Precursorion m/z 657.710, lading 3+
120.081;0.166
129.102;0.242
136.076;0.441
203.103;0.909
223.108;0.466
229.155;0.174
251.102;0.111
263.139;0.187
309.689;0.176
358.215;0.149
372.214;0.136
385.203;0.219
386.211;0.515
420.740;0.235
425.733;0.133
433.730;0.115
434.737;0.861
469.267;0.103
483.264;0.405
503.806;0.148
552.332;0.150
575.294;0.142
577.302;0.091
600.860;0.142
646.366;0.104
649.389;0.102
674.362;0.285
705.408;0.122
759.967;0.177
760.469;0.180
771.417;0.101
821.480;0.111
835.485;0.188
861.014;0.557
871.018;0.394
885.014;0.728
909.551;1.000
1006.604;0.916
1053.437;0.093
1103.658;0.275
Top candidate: SYPARVPPPPPIARAVVPS (confident)
Modifications: none
Monoisotopic mass: 1970.1102 Da
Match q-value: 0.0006
Species: Homo sapiens
Termini: one end was not made by the enzyme
Stretches of unproven order: S1-Y2, P3-R5, P11-V16, P18-S19
Assigned peaks:
120.081;0.166 "none"
129.102;0.242 "none"
136.076;0.441 "immonium Y"
203.103;0.909 "y2"
223.108;0.466 "a2"
229.155;0.174 "none"
251.102;0.111 "b2"
263.139;0.187 "none"
309.689;0.176 "none"
358.215;0.149 "none"
372.214;0.136 "none"
385.203;0.219 "none"
386.211;0.515 "b7 2+"
420.740;0.235 "none"
425.733;0.133 "b8-H2O 2+"
433.730;0.115 "none"
434.737;0.861 "b8 2+"
469.267;0.103 "none"
483.264;0.405 "b9 2+"
503.806;0.148 "y10 2+"
552.332;0.150 "y11 2+"
575.294;0.142 "b5"
577.302;0.091 "none"
600.860;0.142 "y12 2+"
646.366;0.104 "a6"
649.389;0.102 "y13 2+"
674.362;0.285 "b6"
705.408;0.122 "none"
759.967;0.177 "none"
760.469;0.180 "none"
771.417;0.101 "b7"
821.480;0.111 "none"
835.485;0.188 "b16 2+"
861.014;0.557 "y17 2+"
871.018;0.394 "none"
885.014;0.728 "b17 2+"
909.551;1.000 "y9"
1006.604;0.916 "y10"
1053.437;0.093 "none"
1103.658;0.275 "y11"

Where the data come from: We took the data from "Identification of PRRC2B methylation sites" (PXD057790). Species: Homo sapiens. The study asks whether arginines in the RG-rich regions of the human RNA-binding protein PRRC2B are methylated. HA-tagged PRRC2B was immunoprecipitated from transfected HEK 293T cells, digested with chymotrypsin and analysed by LC-MS/MS to map methylated arginines. Conditions of this sample: strain: HEK 293T; extract: chymotrypsin digest. Digestion: chymotrypsin. Instrument: Q Exactive, HCD.